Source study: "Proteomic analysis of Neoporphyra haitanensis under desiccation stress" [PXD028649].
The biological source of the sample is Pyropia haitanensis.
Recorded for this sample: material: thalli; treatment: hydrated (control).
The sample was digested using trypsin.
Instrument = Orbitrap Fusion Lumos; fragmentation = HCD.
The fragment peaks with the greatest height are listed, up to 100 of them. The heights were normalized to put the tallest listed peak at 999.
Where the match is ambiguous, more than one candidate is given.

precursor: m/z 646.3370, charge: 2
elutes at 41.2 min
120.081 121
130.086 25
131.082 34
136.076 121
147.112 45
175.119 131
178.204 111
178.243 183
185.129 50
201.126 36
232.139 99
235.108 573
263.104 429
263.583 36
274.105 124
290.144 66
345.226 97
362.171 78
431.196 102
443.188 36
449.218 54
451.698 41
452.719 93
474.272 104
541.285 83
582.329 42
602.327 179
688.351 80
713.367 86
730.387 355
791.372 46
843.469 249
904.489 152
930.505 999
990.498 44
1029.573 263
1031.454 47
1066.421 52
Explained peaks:
| m/z | ion |
|---|---|
| 120.081 | imm. F |
| 175.119 | y1 |
| 201.126 | int(SL) |
| 232.139 | y2 |
| 235.108 | a2 |
| 263.104 | b2 |
| 345.226 | y3 |
| 362.171 | b3 |
| 431.196 | b4-H2O |
| 474.272 | y4 |
| 602.327 | y5 |
| 713.367 | y6-NH3 |
| 730.387 | y6 |
| 843.469 | y7 |
| 930.505 | y8 |
| 1029.573 | y9 |
Assignment: DFVSLQQEIGR
Confidence: 0.99
Also possible: none found
PTMs: none
Formula: C56H90N16O19
Intensity explained: 71%
Backbone bonds with an ion: 9 of 10
Stretches of unproven order: D1-F2